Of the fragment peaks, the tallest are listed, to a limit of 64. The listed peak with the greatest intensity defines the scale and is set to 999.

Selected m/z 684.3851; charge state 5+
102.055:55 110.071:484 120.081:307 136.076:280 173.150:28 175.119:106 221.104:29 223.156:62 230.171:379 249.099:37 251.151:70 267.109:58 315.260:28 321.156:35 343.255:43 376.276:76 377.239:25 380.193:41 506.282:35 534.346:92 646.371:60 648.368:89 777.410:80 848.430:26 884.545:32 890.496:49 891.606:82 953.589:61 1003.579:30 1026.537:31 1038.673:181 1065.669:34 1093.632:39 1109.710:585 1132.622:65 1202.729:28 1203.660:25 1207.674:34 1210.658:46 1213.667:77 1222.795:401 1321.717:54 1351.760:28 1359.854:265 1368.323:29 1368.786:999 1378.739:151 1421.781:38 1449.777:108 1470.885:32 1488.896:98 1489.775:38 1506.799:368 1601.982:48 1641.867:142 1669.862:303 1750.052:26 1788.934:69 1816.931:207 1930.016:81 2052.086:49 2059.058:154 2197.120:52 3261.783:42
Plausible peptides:
1. [TMT6plex]-FETEK[TMT6plex]NNGAGYFLEHLAFK[TMT6plex]GTK[TMT6plex]: confident
Modifications: a TMT 6/10/11-plex tag on the N-terminus, a TMT 6/10/11-plex tag on K5, a TMT 6/10/11-plex tag on K19 and a TMT 6/10/11-plex tag on K22
Molecular formula: C147[13C]16H249N33[15N]4O42
Bond coverage: 18 of 21
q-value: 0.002
Protein: Cytochrome b-c1 complex subunit 1, mitochondrial (UQCRC1, P31930)
Protein positions: 81-102
Protein's organism: Homo sapiens
Stretches of unproven order: T3-K5, G20-T21
Fragment assignments:
m/z 102.06: imm(E)
m/z 110.07: imm(H)
m/z 120.08: imm(F)
m/z 136.08: imm(Y)
m/z 223.16: HL-CO internal
m/z 230.17: whole tag
m/z 249.10: EH-H2O internal
m/z 251.15: HL internal
m/z 267.11: EH internal
m/z 376.28: y1
m/z 377.24: b1
m/z 380.19: LEH internal
m/z 506.28: b2
m/z 534.35: y3
m/z 891.61: y4
m/z 1038.67: y5
m/z 1093.63: b5
m/z 1109.71: y6
m/z 1207.67: b6
m/z 1222.80: y7
m/z 1321.72: b7
m/z 1359.85: y8
m/z 1378.74: b8
m/z 1421.78: a9
m/z 1449.78: b9
m/z 1470.89: y9-H2O
m/z 1488.90: y9
m/z 1489.78: b10-NH3
m/z 1506.80: b10
m/z 1601.98: y10
m/z 1641.87: a11
m/z 1669.86: b11
m/z 1788.93: a12
m/z 1816.93: b12
m/z 1930.02: b13
m/z 2059.06: b14

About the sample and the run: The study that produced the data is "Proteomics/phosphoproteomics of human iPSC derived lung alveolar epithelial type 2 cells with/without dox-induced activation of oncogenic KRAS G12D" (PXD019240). Sample species: Homo sapiens. Recorded for this sample: strain: iPSC line with NKX2-1 GFP and SFTPC tdTomato reporters; material: iPSC-derived alveolar epithelial type 2 cells; genotype: doxycycline-inducible KRAS G12D in AAVS1; extract: whole proteome; tmt mix: doxycycline vs vehicle. Proteolysis: trypsin. Note that the instrument was Q Exactive HF-X. Where isotope peaks gave a fragment's charge, it was converted to its singly charged m/z.